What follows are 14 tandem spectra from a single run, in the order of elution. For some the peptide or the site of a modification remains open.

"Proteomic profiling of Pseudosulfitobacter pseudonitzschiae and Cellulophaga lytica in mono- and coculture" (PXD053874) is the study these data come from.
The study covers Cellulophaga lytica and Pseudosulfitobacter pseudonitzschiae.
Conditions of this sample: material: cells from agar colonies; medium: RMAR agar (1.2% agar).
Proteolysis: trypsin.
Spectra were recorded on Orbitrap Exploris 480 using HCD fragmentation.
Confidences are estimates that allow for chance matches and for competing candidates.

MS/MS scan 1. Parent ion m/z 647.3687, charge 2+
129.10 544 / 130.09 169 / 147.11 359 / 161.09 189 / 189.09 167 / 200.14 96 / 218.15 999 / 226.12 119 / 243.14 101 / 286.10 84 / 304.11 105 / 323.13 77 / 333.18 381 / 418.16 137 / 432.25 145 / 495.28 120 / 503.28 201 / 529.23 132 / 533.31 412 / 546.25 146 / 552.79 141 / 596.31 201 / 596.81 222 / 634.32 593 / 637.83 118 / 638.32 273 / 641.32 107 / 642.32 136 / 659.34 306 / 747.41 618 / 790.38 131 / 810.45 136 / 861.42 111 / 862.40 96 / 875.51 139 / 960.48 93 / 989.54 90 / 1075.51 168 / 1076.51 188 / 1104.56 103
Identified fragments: 533.31: y10²⁺, 810.45: y8
Match: VEVRPSVPPSAR (uncertain, 60%)
Neutral mass: 1292.723 Da
Likely interfering peptide: TSDNKIMAVDAK/2 at m/z 646.83, with 147.11: y1, 189.09: b2, 218.15: y2, 304.11: b3, 333.18: y3, 418.16: b4, 432.25: y4, 503.28: y5, 546.25: b5, 634.32: y6, 659.34: b6, 747.41: y7, 790.38: b7, 875.51: y8, 960.48: b9, 989.54: y9, 1075.51: b10

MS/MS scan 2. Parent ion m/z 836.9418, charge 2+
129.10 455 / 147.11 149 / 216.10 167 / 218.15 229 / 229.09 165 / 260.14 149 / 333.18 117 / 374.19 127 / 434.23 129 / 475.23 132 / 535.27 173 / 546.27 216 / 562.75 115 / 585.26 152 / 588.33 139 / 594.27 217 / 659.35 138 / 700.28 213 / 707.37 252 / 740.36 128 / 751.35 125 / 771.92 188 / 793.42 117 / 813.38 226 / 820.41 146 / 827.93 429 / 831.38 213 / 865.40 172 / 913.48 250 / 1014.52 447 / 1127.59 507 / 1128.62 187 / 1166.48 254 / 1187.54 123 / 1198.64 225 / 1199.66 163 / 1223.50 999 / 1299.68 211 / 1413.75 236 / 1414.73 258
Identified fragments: 129.10: y1-H2O, 147.11: y1, 216.10: NT internal, 218.15: y2, 260.14: b2, 374.19: b3, 475.23: b4, 546.27: b5, 588.33: y6, 659.35: b6, 707.37: y14²⁺, 827.93: parent-H2O²⁺, 913.48: y9, 1014.52: y10, 1127.59: y11, 1198.64: y12, 1299.68: y13, 1413.75: y14
Match: MKNTALTSTHEALGAK (secure, 99%)
Calculated monoisotopic mass: 1671.8614 Da
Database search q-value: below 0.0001
Neutral mass: 1671.869 Da
Order not shown by the fragments: M1-K2, S8-H10, E11-G14

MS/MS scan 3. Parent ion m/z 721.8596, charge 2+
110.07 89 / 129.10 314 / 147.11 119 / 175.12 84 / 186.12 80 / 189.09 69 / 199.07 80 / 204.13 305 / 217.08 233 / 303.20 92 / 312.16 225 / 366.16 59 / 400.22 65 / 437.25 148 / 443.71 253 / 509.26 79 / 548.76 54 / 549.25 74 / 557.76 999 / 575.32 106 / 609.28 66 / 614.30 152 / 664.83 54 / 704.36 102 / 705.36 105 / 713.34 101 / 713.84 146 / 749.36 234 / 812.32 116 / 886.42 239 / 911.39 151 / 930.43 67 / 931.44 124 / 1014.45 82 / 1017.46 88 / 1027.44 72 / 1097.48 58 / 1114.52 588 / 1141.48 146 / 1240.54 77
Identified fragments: 110.07: imm. H, 189.09: b2, 713.34: parent-NH3²⁺, 713.84: parent-NH3²⁺ M+1
Match: TSKIELVC[+71.0371]GNGNH (uncertain, 50%); alternatively SIQDPIDTGSPQGK (outside chance, 10%)
More than one peptide fits the precursor and some of the fragments.
Neutral mass: 1441.705 Da

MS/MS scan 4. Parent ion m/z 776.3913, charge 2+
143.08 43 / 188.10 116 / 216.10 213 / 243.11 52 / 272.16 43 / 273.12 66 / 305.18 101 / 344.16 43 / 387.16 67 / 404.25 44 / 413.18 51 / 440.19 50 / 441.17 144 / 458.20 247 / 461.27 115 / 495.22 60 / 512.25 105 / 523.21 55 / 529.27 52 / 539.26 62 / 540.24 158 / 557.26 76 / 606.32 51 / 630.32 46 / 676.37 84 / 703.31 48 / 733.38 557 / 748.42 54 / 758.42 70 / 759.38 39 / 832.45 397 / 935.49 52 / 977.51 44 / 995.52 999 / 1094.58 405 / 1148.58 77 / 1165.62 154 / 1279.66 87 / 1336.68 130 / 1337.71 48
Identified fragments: 188.10: a2, 216.10: b2, 243.11: GNA internal, 273.12: b3, 305.18: y3, 344.16: TGNA internal, 387.16: b4, 404.25: y4, 440.19: b5-H2O, 441.17: b5-NH3, 458.20: b5, 461.27: y5, 529.27: a6, 539.26: b6-H2O, 540.24: b6-NH3, 557.26: b6, 676.37: y7, 703.31: b7-NH3, 733.38: y8, 832.45: y9, 977.51: y10-H2O, 995.52: y10, 1094.58: y11, 1148.58: y12-NH3, 1165.62: y12, 1279.66: y13, 1336.68: y14
Match: NTGNAVYVGSQGVGTK (secure, 99%)
Calculated monoisotopic mass: 1550.7689 Da
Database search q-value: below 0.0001
Neutral mass: 1550.768 Da
Order not shown by the fragments: N1-T2, S10-Q11, G14-K16

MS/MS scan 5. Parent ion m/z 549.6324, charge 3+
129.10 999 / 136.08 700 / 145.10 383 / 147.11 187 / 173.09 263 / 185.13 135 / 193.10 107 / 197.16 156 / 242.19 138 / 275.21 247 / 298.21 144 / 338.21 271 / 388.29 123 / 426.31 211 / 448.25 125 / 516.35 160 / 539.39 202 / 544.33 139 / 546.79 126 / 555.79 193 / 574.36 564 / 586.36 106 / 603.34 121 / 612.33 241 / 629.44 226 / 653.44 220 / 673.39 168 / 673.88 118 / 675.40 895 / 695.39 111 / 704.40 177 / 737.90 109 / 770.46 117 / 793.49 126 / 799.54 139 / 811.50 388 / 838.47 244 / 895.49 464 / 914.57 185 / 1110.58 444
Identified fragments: 129.10: y1-H2O, 145.10: a2, 147.11: y1, 173.09: b2, 275.21: y2, 516.35: y4, 586.36: y11²⁺, 629.44: y5, 673.39: y12²⁺, 737.90: y13²⁺, 799.54: y7, 914.57: y8
Match: TAEC[+71.0371]TGVDGIIIQKK (probable, 90%)
Neutral mass: 1645.875 Da
Likely interfering peptide: KIALIGGTGYTGEIKK/3 at m/z 550.33, with 242.19: b2, 388.29: y3, 426.31: b4, 539.39: b5, 574.36: y5, 653.44: b7, 675.40: y6, 811.50: b9, 838.47: y7, 895.49: y8, 1110.58: y11

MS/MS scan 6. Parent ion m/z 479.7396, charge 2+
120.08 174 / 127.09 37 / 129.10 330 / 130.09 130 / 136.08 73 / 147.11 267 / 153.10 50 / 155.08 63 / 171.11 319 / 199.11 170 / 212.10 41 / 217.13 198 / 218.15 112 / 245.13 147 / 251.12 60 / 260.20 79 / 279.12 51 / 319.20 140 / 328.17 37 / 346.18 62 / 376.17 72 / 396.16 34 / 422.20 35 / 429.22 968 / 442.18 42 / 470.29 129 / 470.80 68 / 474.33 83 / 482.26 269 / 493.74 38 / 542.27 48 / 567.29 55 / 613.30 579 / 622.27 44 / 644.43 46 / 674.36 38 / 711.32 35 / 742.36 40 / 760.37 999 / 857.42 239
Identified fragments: 120.08: imm. F, 129.10: y1-H2O, 130.09: y1-NH3, 136.08: imm. Y, 147.11: y1, 171.11: a2, 199.11: b2, 217.13: PF-CO internal, 218.15: y2, 245.13: PF internal, 251.12: FM-CO internal, 279.12: FM internal, 319.20: y3, 328.17: b3-H2O, 346.18: b3, 376.17: PFM internal, 396.16: MYT internal, 429.22: y7²⁺, 442.18: FMY internal, 482.26: y4, 613.30: y5, 622.27: b5-H2O, 711.32: PFMYTA internal, 742.36: y6-H2O, 760.37: y6, 857.42: y7
Match: TPFMYTAK (secure, 99%)
Calculated monoisotopic mass: 957.4630 Da
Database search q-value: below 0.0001
Neutral mass: 957.465 Da
Order not shown by the fragments: none

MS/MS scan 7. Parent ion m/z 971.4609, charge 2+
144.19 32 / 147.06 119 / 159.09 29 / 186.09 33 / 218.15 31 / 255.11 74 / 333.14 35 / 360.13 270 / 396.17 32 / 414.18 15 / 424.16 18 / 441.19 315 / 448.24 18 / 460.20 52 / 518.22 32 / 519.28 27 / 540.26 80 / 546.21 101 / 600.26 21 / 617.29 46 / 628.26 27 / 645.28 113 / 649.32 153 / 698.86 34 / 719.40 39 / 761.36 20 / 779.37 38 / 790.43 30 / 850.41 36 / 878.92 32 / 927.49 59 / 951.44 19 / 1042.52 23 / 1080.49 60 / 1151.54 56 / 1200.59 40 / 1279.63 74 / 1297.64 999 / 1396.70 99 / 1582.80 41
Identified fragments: 159.09: imm. W, 186.09: b2, 218.15: y2, 360.13: b3, 448.24: y4, 460.20: C[+71.0371]WV internal, 518.22: a4, 519.28: y5, 546.21: b4, 617.29: a5, 628.26: b5-NH3, 645.28: b5, 649.32: y13²⁺, 698.86: y14²⁺, 719.40: y7, 790.43: y8, 878.92: y16²⁺, 927.49: y9, 1042.52: y10, 1200.59: y12, 1279.63: y13-H2O, 1297.64: y13, 1396.70: y14, 1582.80: y15
Match: NAC[+71.0371]WVPGTDHASIATEAK (probable, 90%)
Neutral mass: 1940.907 Da

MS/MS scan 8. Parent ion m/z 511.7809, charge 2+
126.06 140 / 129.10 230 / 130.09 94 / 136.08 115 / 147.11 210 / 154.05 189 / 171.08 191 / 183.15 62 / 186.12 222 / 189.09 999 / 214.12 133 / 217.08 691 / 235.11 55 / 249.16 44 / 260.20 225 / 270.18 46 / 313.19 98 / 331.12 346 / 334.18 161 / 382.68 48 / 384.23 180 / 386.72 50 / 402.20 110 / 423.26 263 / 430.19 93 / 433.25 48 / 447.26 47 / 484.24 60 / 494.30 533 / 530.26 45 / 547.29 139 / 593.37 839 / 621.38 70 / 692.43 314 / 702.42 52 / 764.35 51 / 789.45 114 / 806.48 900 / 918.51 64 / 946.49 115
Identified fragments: 129.10: y1-H2O, 130.09: y1-NH3, 136.08: imm. Y, 147.11: y1, 186.12: NV-CO internal, 189.09: a2, 214.12: NV internal, 217.08: b2, 235.11: AY internal, 260.20: y2, 270.18: VVA internal, 313.19: NVV internal, 331.12: b3, 334.18: VAY internal, 384.23: NVVA internal, 402.20: a4, 423.26: y3, 430.19: b4, 433.25: VVAY internal, 447.26: VAYI internal, 494.30: y4, 593.37: y5, 692.43: y6, 789.45: y7-NH3, 806.48: y7
Match: SENVVAYIK (secure, 99%)
Calculated monoisotopic mass: 1021.5444 Da
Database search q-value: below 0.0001
Neutral mass: 1021.547 Da
Order not shown by the fragments: S1-E2

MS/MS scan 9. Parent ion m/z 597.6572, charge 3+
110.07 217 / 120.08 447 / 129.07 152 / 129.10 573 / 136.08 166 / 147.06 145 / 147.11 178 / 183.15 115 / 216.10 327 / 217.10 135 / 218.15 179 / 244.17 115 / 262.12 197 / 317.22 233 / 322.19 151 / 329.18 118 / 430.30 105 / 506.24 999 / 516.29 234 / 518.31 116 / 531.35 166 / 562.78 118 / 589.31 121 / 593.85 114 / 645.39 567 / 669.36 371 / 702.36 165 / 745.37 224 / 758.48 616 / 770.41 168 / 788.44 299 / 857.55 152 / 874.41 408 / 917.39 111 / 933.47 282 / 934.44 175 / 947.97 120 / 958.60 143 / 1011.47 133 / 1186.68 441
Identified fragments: 129.10: y1-H2O, 147.11: y1, 216.10: b2, 218.15: y2, 317.22: y3, 329.18: LNT internal, 430.30: y4, 531.35: y5, 593.85: y11²⁺, 645.39: y6, 758.48: y7, 788.44: y14²⁺, 857.55: y8, 917.39: b8-NH3, 958.60: y9, 1186.68: y11
Match: TNC[+71.0371]SKPMTVLNTIVAK (probable, 90%)
Neutral mass: 1789.950 Da

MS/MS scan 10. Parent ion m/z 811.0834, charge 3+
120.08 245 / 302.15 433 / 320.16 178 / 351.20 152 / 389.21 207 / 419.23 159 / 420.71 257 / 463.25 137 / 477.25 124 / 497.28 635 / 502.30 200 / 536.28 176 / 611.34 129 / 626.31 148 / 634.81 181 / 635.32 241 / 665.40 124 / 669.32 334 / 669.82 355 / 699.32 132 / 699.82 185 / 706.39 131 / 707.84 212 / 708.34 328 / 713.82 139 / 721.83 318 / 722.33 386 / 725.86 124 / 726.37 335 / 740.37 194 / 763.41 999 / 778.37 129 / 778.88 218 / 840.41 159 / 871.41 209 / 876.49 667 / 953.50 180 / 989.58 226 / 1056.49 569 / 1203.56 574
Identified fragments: 120.08: imm. F, 351.20: y3, 420.71: b7²⁺, 477.25: b8²⁺, 536.28: y5, 611.34: b5, 634.81: b11²⁺, 706.39: y7, 721.83: b12²⁺, 722.33: b12²⁺ M+1, 726.37: b6, 763.41: y8, 778.37: b13²⁺, 778.88: b13²⁺ M+1, 840.41: b7, 876.49: y9, 953.50: b8, 989.58: y10
Match: FRGHLDNISNNC[+71.0371]LIGAVNAFGK (probable, 90%)
Neutral mass: 2430.228 Da
Likely interfering peptide: ATFVFGQMNEPPGAR/2 at m/z 811.39, with 320.16: b3, 419.23: b4, 497.28: y5, 740.37: y7, 871.41: y8, 1056.49: y10, 1203.56: y11

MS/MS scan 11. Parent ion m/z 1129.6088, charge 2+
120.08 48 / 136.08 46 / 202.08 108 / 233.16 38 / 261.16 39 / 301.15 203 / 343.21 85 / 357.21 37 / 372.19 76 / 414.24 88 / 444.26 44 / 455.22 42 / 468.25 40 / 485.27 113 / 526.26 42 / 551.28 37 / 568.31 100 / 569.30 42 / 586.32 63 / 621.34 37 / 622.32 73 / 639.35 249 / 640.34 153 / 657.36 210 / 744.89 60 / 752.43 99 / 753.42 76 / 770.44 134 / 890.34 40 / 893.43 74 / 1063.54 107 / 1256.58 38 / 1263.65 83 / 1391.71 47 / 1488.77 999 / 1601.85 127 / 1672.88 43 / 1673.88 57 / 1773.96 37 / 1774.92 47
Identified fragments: 120.08: imm. F, 202.08: b2, 301.15: b3, 343.21: y3, 357.21: IATA internal, 414.24: b4, 444.26: y4, 468.25: b5-NH3, 485.27: b5, 568.31: b6-H2O, 569.30: b6-NH3, 586.32: b6, 639.35: b7-H2O, 657.36: b7, 744.89: y15²⁺, 752.43: b8-H2O, 753.42: b8-NH3, 770.44: b8, 893.43: y8, 1063.54: y10, 1263.65: y12, 1391.71: y14, 1488.77: y15, 1601.85: y16, 1672.88: y17, 1673.88: y17 M+1
Match: SNVIATALPGASIGLGC[+71.0371]AFTPAR (probable, 90%)
Neutral mass: 2257.203 Da

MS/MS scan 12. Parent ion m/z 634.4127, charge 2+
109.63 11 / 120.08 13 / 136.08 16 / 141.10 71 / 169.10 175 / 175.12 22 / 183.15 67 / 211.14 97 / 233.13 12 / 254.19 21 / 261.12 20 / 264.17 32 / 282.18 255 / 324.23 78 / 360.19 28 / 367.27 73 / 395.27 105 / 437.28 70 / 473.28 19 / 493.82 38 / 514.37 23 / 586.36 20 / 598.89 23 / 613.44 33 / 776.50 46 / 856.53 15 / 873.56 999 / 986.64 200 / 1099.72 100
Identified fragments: 136.08: imm. Y, 141.10: a2, 169.10: b2, 175.12: y1, 183.15: PI-CO internal, 211.14: PI internal, 233.13: PY-CO internal, 254.19: a3, 261.12: PY internal, 264.17: b3-H2O, 282.18: b3, 324.23: PIL internal, 360.19: PYV internal, 367.27: a4, 395.27: b4, 437.28: y7²⁺, 473.28: LPYV internal, 493.82: y8²⁺, 514.37: y4, 586.36: PYVIL internal, 598.89: y10²⁺, 613.44: y5, 776.50: y6, 856.53: y7-NH3, 873.56: y7, 986.64: y8, 1099.72: y9
Match: APILPYVILIR (secure, 99%)
Calculated monoisotopic mass: 1266.8064 Da
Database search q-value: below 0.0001
Neutral mass: 1266.811 Da
Order not shown by the fragments: none

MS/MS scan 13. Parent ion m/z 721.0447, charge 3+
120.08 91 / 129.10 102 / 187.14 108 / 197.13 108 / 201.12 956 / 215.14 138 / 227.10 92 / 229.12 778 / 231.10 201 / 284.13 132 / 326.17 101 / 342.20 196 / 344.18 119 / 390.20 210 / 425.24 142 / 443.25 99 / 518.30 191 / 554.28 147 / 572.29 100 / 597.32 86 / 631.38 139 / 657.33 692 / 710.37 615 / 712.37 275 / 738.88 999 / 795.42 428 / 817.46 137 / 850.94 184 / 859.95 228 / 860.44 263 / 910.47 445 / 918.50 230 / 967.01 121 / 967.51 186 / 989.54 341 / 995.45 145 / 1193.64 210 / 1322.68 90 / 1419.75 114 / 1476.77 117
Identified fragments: 120.08: imm. F, 129.10: y1-H2O, 187.14: LT-CO internal, 197.13: LT-H2O internal, 201.12: a2, 215.14: LT internal, 227.10: PE internal, 229.12: b2, 231.10: TE internal, 284.13: GPE internal, 326.17: LTE-H2O internal, 342.20: b3, 344.18: LTE internal, 390.20: y3, 425.24: b4-H2O, 443.25: b4, 518.30: y4, 554.28: b5-H2O, 572.29: b5, 597.32: y10²⁺, 631.38: y5, 710.37: y12²⁺, 738.88: y13²⁺, 795.42: y14²⁺, 817.46: y6, 850.94: y15-H2O²⁺, 859.95: y15²⁺, 910.47: y16²⁺, 918.50: y7, 967.01: y17²⁺, 967.51: y17²⁺ M+1, 989.54: y8, 1193.64: y10, 1322.68: y11, 1419.75: y12, 1476.77: y13
Match: DLLTELGPEGFATWLKNEK (secure, 99%)
Calculated monoisotopic mass: 2160.1103 Da
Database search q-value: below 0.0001
Neutral mass: 2160.112 Da
Order not shown by the fragments: D1-L2, G10-F11, N17-K19

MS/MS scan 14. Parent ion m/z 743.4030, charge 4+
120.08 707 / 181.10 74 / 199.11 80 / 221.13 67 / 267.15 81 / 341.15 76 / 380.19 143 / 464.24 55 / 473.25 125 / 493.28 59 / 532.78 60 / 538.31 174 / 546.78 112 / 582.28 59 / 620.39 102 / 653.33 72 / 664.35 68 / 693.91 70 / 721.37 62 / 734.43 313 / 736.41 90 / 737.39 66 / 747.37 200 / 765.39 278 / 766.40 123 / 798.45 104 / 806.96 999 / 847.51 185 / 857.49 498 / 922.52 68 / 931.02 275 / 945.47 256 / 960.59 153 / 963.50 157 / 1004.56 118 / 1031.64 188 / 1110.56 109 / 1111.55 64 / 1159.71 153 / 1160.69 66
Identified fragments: 120.08: imm. F, 181.10: TP-H2O internal, 199.11: TP internal, 341.15: PEN internal, 380.19: b3, 473.25: b10-H2O²⁺, 493.28: b4, 538.31: y14³⁺, 546.78: b11-H2O²⁺, 620.39: y5, 653.33: PENLQA internal, 664.35: b7, 693.91: y12²⁺, 734.43: y6, 747.37: b8-H2O, 765.39: b8, 798.45: y14-NH3²⁺, 806.96: y14²⁺, 847.51: y7, 857.49: y15²⁺, 922.52: y16-NH3²⁺, 931.02: y16²⁺, 945.47: b10-H2O, 960.59: y8, 963.50: b10, 1004.56: y17²⁺, 1031.64: y9, 1110.56: b11, 1159.71: y10
Match: ELHLGGGTPTFFTPENLQALINGIFRK (secure, 99%)
Calculated monoisotopic mass: 2969.5763 Da
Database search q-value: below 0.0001
Neutral mass: 2969.583 Da
Order not shown by the fragments: E1-H3, P9-T10, P14-E15, N16-L17, G23-K27